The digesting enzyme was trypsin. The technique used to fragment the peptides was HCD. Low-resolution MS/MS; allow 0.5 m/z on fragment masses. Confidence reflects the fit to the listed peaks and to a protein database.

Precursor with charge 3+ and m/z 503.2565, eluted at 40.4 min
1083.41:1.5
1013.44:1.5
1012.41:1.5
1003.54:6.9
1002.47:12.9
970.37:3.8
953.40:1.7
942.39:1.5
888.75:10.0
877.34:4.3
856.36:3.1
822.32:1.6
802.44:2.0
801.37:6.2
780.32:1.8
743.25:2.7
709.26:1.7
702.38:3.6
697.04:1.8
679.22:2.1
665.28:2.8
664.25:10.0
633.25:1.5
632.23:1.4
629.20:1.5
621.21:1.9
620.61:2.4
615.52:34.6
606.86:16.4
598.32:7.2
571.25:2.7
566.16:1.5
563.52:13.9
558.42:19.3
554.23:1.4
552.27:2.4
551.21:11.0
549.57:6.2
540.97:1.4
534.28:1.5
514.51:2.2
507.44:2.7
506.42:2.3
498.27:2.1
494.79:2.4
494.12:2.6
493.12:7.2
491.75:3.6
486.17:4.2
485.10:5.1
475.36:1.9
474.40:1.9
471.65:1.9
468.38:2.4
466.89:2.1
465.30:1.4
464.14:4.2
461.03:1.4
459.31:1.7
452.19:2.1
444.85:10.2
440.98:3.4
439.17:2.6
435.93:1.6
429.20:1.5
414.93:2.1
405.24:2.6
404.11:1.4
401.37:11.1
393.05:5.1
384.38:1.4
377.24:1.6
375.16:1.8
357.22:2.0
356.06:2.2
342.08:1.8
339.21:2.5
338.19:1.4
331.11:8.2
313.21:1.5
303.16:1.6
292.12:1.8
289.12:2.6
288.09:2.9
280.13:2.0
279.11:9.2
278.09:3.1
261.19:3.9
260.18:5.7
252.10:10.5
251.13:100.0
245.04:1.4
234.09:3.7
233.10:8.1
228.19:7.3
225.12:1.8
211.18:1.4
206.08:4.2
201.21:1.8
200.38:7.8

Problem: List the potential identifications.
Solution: DYNINSHLSGFIK - 99%

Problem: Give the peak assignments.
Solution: 251.13 (a2); 615.52 (y11++); 558.42 (y10++); 1002.47 (y9); 401.37 (y7++); 551.21 (y5); 444.85 (y8++); 664.25 (y6); 279.11 (b2); 233.10 (y4++); 1003.54 (y9 isotope); 801.37 (y7); 260.18 (y2); 393.05 (b3); 464.14 (y4); 665.28 (y6 isotope); 552.27 (y5 isotope); 802.44 (y7 isotope); 465.30 (y4 isotope)

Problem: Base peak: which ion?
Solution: Ion a2 is the peak at m/z 251.13: the first 2 residues (DY), charge 1+, minus CO.

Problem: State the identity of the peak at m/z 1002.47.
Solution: The m/z 1002.47 peak is y9, meaning the last 9 residues (NSHLSGFIK), charge 1+.

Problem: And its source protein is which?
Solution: Uncharacterized phosphatase PhoE (phoE, O07617), residues 181 to 193.

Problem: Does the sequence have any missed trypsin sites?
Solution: None were missed.